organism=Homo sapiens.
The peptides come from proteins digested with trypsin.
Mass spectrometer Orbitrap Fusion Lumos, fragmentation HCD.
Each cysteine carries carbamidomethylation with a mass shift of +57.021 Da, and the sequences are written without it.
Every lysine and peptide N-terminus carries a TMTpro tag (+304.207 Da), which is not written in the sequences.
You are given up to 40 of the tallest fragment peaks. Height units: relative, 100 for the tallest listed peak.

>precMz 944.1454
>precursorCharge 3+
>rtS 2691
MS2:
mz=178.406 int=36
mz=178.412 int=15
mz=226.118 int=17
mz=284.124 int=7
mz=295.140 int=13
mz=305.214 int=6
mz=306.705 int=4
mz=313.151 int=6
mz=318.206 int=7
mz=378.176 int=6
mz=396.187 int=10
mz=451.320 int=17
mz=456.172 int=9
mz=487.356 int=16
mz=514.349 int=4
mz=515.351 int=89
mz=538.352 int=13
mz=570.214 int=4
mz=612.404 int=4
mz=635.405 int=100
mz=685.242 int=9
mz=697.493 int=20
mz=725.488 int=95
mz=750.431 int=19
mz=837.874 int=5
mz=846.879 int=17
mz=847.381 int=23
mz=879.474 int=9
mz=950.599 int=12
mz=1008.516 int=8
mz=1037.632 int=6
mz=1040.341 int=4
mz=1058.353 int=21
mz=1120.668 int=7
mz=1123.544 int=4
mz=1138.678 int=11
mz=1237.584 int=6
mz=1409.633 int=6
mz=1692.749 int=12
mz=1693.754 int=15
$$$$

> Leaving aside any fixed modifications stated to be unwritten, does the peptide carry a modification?
No modifications to list.

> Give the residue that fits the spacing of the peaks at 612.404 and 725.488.
Gap: 113.084 | Match: leucine or isoleucine (L/I) | Residue mass: 113.084

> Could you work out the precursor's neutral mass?
2829.414 Da, which is the difference m/z − 1.00728 multiplied by 3.

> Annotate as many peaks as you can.
y1: 451.320
y2: 538.352
y3: 635.405
y3^2+: 318.206
y4: 750.431
y5: 879.474
y6: 1008.516
y7: 1123.544
y8: 1237.584
y10: 1409.633
y13: 1692.749
y13^2+: 846.879
b2: 515.351
b3: 612.404
b4: 725.488
b6: 950.599
b7: 1037.632
b8: 1138.678
y13-H2O^2+: 837.874
b8-H2O: 1120.668
a2: 487.356
a4: 697.493
internal PQ: 226.118
internal PGE: 284.124
internal PQS-H2O: 295.140
internal PQS: 313.151
internal PGEGD: 456.172
internal PGEGDN: 570.214
cleaved tag: 305.214
y13^2+ iso1: 847.381
y13 iso1: 1693.754

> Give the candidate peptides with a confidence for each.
{"PIPLPQSTPGEGDNDEEDPSK": "99%"}

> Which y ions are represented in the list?
y1, y2, y3, y4, y5, y6, y7, y8, y10 and y13.